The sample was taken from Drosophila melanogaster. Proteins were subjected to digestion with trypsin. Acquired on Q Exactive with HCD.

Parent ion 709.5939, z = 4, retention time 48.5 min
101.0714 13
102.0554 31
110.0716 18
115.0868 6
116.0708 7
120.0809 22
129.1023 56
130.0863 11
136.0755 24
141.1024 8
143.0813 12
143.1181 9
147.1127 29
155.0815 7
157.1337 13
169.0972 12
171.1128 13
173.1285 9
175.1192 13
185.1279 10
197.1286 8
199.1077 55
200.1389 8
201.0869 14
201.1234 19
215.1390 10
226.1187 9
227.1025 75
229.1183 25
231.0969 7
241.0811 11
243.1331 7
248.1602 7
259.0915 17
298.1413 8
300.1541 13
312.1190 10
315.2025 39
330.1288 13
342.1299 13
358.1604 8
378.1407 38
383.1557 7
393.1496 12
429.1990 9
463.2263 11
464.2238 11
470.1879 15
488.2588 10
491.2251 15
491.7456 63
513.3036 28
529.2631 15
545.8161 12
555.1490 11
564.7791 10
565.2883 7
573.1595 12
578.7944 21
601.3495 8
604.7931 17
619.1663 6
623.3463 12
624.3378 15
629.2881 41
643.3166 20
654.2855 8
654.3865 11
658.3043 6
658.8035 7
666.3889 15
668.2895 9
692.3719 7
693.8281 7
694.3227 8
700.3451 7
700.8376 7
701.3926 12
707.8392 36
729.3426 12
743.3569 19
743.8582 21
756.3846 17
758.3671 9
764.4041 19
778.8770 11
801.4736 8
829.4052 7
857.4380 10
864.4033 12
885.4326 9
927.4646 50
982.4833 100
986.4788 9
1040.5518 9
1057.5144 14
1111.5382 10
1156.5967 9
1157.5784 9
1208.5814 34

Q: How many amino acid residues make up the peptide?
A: Length: 26 residues.

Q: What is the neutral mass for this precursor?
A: Using (m/z − 1.00728) × 4, the mass is 2834.346 Da.

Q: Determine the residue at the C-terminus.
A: Lysine, symbol K.

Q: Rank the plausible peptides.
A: KQKDEEVEAVEEAAAPEPEDQPTPAK, 99%

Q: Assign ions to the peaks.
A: 101.07 imm. Q; 102.06 imm. E; 120.08 b2-H2O++; 129.10 y1-H2O; 130.09 y1-NH3; 147.11 y1; 200.14 y2-H2O; 201.12 y2-NH3; 298.14 APE internal; 300.15 VEA internal; 312.12 EEA-H2O internal; 315.20 y3; 330.13 EEA internal; 342.13 PED internal; 358.16 EEV internal; 429.20 EVEA internal; 470.19 PEDQ internal; 491.75 y9++; 513.30 y5; 529.26 b9++; 578.79 b10++; 604.79 y11++; 623.35 y6-H2O; 624.34 y6-NH3; 643.32 b11++; 668.29 PEDQPT internal; 707.84 b12++; 743.36 b13++; 743.86 b13++ 13C; 756.38 y7; 758.37 b6; 778.88 b14++; 857.44 b7; 885.43 y8; 982.48 y9; 986.48 b8; 1057.51 b9; 1208.58 y11

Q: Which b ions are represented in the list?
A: b6, b7, b8, b9, b10, b11, b12, b13 and b14.

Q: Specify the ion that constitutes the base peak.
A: The peak at m/z 982.4833 is y9: the last 9 residues (PEDQPTPAK), charge 1+.